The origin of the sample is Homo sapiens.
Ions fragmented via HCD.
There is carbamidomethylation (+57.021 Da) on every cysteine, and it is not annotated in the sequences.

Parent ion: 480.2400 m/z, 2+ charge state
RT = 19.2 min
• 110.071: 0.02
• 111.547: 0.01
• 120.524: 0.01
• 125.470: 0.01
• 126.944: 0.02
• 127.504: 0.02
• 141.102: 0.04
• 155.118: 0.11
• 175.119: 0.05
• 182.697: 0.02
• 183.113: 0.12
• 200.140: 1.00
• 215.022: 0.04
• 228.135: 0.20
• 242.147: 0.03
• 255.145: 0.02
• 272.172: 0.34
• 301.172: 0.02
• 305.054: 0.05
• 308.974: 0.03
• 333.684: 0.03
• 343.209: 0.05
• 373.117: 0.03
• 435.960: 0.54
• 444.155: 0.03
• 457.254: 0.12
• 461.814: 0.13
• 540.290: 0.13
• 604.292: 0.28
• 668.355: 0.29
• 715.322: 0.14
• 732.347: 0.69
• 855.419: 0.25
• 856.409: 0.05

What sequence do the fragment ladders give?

With a charge of 2+, the precursor at m/z 480.2400 amounts to 958.465 Da as a neutral molecule.

y ladder as read from the C-terminus, with water plus a proton (19.018) as the base:
y1 175.119: +156.101 = R
y2 272.172: +97.053 = P
y3 343.209: +71.037 = A
y4 457.254: +114.045 = N
y5 604.292: +147.038 = M(+15.99)
y6 732.347: +128.055 = Q
From the final y ion to the full peptide (MH+): 227.13 = a gap consistent with A + R, or L/I + N, or Q + V

These singly charged ions give only part of the sequence: <gap 227.13>QM[Oxidation]NAPR.

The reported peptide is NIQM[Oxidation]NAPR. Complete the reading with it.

- NI: calculated 227.127, observed 227.13
Total: 958.465 Da calculated, 958.465 Da from the precursor.

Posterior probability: 99%
Assigned peaks: y1 = 175.119, y2 = 272.172, y3 = 343.209, y4 = 457.254, y5 = 604.292, y6 = 732.347, b2 = 228.135, y2-NH3 = 255.145, y5-CH4SO = 540.290, y6-NH3 = 715.322, a2 = 200.140